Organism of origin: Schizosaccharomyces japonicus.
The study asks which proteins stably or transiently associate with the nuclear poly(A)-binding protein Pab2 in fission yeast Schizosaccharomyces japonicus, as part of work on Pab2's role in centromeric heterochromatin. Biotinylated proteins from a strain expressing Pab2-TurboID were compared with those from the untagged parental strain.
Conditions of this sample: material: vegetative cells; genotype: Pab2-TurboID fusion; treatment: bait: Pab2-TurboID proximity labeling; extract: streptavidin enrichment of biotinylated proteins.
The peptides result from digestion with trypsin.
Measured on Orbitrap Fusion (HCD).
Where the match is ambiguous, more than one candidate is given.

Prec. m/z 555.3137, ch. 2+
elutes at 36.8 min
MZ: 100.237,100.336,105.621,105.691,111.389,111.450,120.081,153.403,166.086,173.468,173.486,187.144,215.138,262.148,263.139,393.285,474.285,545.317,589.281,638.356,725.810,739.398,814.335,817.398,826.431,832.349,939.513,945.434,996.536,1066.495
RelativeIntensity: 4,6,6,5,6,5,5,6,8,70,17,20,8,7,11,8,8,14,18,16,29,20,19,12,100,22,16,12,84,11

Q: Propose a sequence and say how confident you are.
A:
1. IGISTLQSYK [very strong, 99%]

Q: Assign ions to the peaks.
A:
187.14,int TL-CO
215.14,int TL
638.36,y5
739.40,y6
826.43,y7
939.51,y8
996.54,y9

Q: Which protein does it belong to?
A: Glutamate synthase [NADH] (glt1, B6K5S8), residues 788 to 797.